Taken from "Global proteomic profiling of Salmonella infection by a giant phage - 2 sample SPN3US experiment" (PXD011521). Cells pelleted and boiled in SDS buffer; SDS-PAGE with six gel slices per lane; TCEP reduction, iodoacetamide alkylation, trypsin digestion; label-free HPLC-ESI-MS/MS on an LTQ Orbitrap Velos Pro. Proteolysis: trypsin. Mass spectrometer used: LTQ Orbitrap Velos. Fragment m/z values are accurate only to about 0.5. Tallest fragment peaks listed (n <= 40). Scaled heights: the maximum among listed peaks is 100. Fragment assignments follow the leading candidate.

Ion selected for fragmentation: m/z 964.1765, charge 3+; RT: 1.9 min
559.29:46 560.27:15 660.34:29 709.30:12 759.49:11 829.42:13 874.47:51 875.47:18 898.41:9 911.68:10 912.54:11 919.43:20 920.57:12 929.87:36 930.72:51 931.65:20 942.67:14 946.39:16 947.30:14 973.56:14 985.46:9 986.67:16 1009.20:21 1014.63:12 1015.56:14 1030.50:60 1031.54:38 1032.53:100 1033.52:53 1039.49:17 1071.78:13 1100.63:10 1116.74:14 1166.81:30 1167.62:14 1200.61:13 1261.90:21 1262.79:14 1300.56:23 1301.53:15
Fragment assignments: 559.29 (y5) | 560.27 (y5 isotope) | 660.34 (y6) | 709.30 (b6) | 759.49 (y7) | 874.47 (y8) | 875.47 (y8 isotope) | 919.43 (b8) | 920.57 (b8 isotope) | 929.87 (y18++) | 973.56 (y9) | 986.67 (y19++) | 1009.20 (b19++) | 1015.56 (b9-NH3) | 1030.50 (y10) | 1031.54 (y10 isotope) | 1032.53 (b9) | 1033.52 (b9 isotope) | 1166.81 (b22++) | 1200.61 (y12) | 1261.90 (y24++)
Best match: (ac)-LNVPENPIIPFIEGDGIGVDVTPAMLK - 30% / something else - 70%